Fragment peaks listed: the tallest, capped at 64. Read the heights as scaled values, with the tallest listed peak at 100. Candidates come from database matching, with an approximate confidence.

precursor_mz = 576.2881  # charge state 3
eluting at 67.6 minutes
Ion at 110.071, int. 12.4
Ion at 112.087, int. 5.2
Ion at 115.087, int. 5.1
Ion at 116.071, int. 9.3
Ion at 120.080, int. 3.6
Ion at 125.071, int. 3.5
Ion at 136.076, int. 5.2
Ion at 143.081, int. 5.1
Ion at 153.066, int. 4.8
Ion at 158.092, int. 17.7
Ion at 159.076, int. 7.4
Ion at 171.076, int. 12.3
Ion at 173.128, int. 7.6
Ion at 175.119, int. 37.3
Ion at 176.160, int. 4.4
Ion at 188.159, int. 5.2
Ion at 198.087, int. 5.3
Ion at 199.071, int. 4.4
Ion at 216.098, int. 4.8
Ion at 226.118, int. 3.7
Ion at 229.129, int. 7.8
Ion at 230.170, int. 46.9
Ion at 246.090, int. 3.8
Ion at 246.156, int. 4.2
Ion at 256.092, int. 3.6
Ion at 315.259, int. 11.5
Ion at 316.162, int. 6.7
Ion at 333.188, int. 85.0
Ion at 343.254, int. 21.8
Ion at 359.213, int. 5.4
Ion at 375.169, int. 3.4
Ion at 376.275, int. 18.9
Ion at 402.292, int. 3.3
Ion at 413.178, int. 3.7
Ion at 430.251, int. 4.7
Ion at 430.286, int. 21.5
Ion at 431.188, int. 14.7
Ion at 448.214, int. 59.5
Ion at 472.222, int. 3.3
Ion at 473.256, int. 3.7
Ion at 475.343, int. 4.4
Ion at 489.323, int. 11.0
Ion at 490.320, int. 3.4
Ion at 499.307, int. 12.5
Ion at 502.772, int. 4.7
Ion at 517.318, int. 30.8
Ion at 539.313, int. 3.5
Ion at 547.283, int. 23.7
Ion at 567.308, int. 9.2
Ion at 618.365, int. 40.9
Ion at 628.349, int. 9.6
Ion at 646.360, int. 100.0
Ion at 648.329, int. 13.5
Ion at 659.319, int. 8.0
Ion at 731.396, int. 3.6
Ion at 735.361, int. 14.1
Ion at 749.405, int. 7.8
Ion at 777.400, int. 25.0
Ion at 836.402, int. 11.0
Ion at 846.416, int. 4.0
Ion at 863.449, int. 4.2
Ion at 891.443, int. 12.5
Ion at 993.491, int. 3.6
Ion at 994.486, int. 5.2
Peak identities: 175.119 y_1 +R, 246.156 y_2 +A, 333.188 y_3 +S, 448.214 y_4 +N(deam), 547.283 y_5 +V, 648.329 y_6 +T, 735.361 y_7 +S, 836.402 y_8 +T, 343.254 b_1 +(tmt)-L, 430.286 b_2 +S, 517.318 b_3 +S, 646.360 b_4 +E, 777.400 b_5 +M, 891.443 b_6 +N, 158.092 y_1-NH3, 229.129 y_2-NH3, 316.162 y_3-NH3, 431.188 y_4-NH3, 216.098 y_4-NH3 2+, 499.307 b_3-H2O, 628.349 b_4-H2O, 315.259 a_1, 402.292 a_2, 489.323 a_3, 618.365 a_4, 749.405 a_5, 863.449 a_6, 159.076 int(SA), 246.090 int(MN), 112.087 immonium R-NH3, 230.170 tag ion
Peptide: (tmt)-LSSEMNTSTVN(deam)SAR
Match probability: 99%
Modified residues: a TMT 6/10/11-plex tag on the N-terminus and deamidation on N11; Elemental formula: C66[13C]4H120N19[15N]O28S; Calculated mass: 1725.8406 Da; Explained intensity: 78%; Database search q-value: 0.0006; Organism: Homo sapiens; Observed mass: 1725.842 Da; Order not shown by the fragments: none

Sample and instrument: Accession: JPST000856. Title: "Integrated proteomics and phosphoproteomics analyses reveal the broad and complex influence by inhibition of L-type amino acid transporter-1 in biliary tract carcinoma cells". Taxon: Homo sapiens. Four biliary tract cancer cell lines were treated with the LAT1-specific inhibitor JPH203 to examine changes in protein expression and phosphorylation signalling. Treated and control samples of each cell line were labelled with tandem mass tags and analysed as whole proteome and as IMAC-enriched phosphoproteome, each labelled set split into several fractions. Sample conditions: strain: KKU-100; material: biliary tract cancer cells; extract: whole proteome. Proteins were proteolysed with trypsin. Measured on Q Exactive.